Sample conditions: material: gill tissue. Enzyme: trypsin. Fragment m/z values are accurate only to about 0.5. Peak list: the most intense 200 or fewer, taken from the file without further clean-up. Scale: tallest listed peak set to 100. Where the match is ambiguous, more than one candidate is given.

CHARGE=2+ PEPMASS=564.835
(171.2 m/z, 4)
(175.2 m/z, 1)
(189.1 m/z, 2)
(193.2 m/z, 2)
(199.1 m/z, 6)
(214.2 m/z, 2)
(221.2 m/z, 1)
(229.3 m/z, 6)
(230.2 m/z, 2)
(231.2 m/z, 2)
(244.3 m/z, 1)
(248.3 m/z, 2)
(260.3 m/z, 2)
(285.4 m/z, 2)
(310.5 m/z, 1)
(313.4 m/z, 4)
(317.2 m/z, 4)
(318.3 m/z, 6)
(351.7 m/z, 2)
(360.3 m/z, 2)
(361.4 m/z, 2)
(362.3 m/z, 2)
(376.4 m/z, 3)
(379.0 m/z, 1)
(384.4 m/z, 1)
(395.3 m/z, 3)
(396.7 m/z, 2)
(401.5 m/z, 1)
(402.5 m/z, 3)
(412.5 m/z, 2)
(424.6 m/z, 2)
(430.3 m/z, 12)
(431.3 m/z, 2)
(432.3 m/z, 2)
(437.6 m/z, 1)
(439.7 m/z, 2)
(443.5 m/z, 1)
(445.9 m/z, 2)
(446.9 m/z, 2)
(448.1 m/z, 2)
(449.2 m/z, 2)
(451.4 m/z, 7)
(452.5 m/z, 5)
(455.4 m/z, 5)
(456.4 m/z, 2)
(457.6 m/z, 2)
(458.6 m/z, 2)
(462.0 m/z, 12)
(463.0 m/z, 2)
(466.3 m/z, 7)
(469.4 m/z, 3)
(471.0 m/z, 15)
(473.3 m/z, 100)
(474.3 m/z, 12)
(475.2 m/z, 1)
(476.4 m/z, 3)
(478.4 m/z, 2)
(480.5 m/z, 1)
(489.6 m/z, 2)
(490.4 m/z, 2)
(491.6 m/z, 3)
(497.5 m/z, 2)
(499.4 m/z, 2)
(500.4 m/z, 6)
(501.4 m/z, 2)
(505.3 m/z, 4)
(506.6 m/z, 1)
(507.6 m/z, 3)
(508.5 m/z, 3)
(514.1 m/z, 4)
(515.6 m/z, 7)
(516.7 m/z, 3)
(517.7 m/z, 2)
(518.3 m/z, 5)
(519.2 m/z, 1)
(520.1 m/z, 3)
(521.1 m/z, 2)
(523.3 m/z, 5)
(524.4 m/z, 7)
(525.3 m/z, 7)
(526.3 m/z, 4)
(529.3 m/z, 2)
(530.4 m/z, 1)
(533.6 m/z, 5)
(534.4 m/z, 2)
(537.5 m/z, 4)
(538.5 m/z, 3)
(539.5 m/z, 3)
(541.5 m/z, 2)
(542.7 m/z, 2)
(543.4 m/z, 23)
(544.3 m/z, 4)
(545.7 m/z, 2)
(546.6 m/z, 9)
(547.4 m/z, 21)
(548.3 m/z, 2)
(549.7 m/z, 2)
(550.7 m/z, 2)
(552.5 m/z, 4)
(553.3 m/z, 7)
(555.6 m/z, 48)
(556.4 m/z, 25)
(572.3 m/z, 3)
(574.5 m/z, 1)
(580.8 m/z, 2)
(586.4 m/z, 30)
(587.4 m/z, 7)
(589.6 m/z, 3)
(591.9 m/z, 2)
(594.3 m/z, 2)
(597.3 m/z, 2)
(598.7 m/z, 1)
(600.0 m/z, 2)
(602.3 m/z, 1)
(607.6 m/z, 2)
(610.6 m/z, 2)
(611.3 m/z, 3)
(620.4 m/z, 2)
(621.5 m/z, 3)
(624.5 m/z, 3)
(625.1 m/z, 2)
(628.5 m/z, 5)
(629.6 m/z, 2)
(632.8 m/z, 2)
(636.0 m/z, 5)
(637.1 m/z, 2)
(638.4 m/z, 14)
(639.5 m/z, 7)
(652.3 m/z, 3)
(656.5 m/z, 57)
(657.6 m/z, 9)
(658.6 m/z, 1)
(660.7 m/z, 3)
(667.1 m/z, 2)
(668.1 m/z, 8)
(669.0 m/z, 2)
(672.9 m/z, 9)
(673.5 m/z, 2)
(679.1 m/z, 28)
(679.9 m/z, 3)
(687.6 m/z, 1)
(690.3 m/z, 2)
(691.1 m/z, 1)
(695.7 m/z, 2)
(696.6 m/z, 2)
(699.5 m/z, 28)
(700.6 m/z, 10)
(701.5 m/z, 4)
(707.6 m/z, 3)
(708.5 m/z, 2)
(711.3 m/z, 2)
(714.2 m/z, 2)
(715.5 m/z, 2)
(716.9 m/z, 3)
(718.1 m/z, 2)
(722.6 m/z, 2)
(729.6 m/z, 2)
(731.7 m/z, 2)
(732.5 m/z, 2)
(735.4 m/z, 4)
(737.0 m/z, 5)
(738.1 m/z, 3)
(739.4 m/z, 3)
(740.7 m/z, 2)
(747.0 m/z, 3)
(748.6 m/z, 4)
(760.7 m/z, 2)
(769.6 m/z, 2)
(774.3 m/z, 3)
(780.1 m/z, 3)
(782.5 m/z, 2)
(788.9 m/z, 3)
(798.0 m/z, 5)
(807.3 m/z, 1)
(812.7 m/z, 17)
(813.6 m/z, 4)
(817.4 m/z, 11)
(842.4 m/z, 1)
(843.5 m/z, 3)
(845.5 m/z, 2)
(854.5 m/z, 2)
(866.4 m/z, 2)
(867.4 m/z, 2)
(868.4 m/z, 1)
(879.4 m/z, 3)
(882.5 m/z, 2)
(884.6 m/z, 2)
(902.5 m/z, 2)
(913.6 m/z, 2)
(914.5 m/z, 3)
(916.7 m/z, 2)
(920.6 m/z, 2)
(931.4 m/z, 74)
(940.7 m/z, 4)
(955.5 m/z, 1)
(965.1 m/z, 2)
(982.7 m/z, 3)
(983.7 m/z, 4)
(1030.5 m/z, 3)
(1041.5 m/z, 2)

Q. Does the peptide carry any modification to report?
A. None to report.

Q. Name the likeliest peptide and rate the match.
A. TSQILIPTQK - almost certain

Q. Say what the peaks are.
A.
m/z 171.2: b2-H2O
m/z 317.2: b3
m/z 430.3: b4
m/z 431.3: b4 M+1
m/z 462.0: y8-H2O²⁺
m/z 471.0: y8²⁺
m/z 473.3: y4
m/z 474.3: y4 M+1
m/z 525.3: b5-H2O
m/z 543.4: b5
m/z 544.3: b5 M+1
m/z 555.6: prec-H2O²⁺
m/z 586.4: y5
m/z 587.4: y5 M+1
m/z 638.4: b6-H2O
m/z 656.5: b6
m/z 657.6: b6 M+1
m/z 699.5: y6
m/z 700.6: y6 M+1
m/z 812.7: y7
m/z 813.6: y7 M+1
m/z 854.5: b8
m/z 940.7: y8
m/z 982.7: b9

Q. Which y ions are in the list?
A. y4, y5, y6, y7 and y8.

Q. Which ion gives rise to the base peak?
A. The peak at m/z 473.3 belongs to y4, i.e. the last 4 residues (PTQK), charge 1+.

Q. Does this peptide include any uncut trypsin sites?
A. No missed sites.

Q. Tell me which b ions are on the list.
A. b3, b4, b5, b6, b8 and b9.